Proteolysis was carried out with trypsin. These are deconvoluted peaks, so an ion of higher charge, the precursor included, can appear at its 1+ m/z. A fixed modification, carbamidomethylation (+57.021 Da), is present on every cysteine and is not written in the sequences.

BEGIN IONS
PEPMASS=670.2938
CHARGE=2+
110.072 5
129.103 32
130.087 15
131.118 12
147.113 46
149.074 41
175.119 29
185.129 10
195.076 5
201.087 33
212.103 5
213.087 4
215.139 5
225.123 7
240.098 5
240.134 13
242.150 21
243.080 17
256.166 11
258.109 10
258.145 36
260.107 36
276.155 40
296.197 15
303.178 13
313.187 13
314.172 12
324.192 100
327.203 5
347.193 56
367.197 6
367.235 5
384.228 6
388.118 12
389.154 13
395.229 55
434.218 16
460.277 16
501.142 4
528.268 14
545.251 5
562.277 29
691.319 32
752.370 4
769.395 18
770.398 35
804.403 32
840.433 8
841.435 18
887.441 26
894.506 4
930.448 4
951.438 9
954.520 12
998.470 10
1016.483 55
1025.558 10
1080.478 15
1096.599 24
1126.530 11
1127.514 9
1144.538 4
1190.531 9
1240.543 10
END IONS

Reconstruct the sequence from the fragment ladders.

Converting the precursor at m/z 670.2938 (2+) to neutral mass gives 1338.573 Da.

We read the y series from the C-terminus, starting from water plus a proton (19.018):
y1 175.119: +156.101 = R
y2 303.178: +128.059 = Q
y3 434.218: +131.040 = M
y4 562.277: +128.059 = Q
y5 691.319: +129.042 = E
y6 804.403: +113.084 = L/I
y7 951.438: +147.035 = M(+15.99)
y8 1080.478: +129.040 = E
Step from the last y ion to MH+: 259.10 = a gap that could be C(+57.02) + V, or M + Q

Starting from a proton (1.007), the b series reads from the N-terminus:
b2 260.107: +259.100 = a gap that could be C(+57.02) + V, or M + Q
b3 389.154: +129.047 = E

Putting the steps together: {259.100}EM(ox)LEQMQR. This is not a full sequence. Mass does not tell L from I, so L stands for either.

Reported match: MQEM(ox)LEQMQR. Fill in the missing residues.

MQ accounts for the 259.100 gap (calc. 259.099).
Calculated mass 1338.573 Da; observed 1338.573 Da.

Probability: 99%
Assigned peaks: 175.119 (y1); 243.080 (b2-NH3); 260.107 (b2); 303.178 (y2); 389.154 (b3); 434.218 (y3); 545.251 (y4-NH3); 562.277 (y4); 691.319 (y5); 804.403 (y6); 887.441 (y7-CH4SO); 951.438 (y7); 1016.483 (y8-CH4SO); 1080.478 (y8); 1144.538 (y9-CH4SO); 1190.531 (y9-H2O)